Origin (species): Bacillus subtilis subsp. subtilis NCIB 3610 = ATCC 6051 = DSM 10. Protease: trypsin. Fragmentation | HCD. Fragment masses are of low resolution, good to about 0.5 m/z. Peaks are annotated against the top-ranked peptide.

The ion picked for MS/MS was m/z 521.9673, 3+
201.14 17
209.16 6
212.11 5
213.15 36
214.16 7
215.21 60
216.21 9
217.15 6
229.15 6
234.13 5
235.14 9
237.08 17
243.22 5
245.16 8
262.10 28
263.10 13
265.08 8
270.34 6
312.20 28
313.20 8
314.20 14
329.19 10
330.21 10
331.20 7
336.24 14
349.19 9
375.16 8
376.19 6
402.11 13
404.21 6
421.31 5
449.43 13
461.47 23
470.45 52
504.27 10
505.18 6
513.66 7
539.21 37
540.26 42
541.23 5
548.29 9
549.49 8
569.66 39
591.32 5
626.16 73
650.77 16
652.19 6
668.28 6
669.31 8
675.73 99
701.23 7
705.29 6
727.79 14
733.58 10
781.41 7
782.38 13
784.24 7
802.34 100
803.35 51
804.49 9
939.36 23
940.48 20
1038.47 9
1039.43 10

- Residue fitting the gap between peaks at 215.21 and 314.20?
  With a residue mass of 99.07, valine (V) matches the gap of 98.99.

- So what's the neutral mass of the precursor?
  1562.880 Da, obtained as 3 × (m/z − 1.00728).

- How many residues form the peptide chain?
  14 residues long.

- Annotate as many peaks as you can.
  215.21 → b2
245.16 → y2-17
262.10 → y2
314.20 → b3
349.19 → y3
402.11 → y7(2+)
421.31 → b8-18(2+)
470.45 → y8(2+)
569.66 → y10(2+)
591.32 → y5
626.16 → y11(2+)
675.73 → y12(2+)
705.29 → y6
802.34 → y7
803.35 → y7 M+1
939.36 → y8
1038.47 → y9

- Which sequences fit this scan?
  TLVLVVHPNIESSR, 99%

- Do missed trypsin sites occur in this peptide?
  There are none.

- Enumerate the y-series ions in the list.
  y2, y3, y5, y6, y7, y8, y9, y10, y11 and y12.